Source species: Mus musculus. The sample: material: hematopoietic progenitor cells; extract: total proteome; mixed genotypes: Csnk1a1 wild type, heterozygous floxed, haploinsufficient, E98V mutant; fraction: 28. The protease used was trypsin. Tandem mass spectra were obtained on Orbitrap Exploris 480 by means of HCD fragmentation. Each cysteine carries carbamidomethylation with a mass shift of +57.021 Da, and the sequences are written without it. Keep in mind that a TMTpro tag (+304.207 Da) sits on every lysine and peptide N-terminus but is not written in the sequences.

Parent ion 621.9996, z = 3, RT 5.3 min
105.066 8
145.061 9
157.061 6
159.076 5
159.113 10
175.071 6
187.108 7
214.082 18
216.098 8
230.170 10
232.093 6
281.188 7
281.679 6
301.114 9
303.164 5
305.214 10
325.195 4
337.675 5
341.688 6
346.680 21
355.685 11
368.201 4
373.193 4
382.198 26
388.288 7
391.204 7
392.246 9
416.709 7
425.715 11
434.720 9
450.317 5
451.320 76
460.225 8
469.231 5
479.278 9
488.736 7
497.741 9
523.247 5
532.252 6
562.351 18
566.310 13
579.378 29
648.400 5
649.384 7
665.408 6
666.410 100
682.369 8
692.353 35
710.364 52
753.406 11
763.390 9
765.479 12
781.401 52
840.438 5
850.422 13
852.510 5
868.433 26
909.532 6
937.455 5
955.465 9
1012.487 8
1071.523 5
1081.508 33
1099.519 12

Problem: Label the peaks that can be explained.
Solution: {"y1": 451.320, "y2": 579.378, "y3": 666.410, "y4": 765.479, "y5": 852.510, "y6": 909.532, "b1": 392.246, "b2": 479.278, "b3": 566.310, "b5": 710.364, "b6": 781.401, "b7": 868.433, "b8": 955.465, "b9": 1012.487, "b10": 1099.519, "y2-NH3": 562.351, "y2-NH3 2+": 281.679, "y3-H2O": 648.400, "y3-NH3": 649.384, "y3-NH3 2+": 325.195, "b5-H2O": 692.353, "b6-H2O": 763.390, "b7-H2O": 850.422, "b8-H2O": 937.455, "b10-H2O": 1081.508, "a5": 682.369, "a6": 753.406, "a7": 840.438, "a10": 1071.523, "internal SG": 145.061, "internal SS-H2O": 157.061, "internal SA": 159.076, "internal SV-CO": 159.113, "internal SS": 175.071, "internal SV": 187.108, "internal SSG-H2O": 214.082, "internal SQ": 216.098, "internal SSG": 232.093, "whole tag": 305.214}

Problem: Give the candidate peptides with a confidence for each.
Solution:
- SSSGSASSGSVSQK [high, 99%]

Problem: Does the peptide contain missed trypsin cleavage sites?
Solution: None present.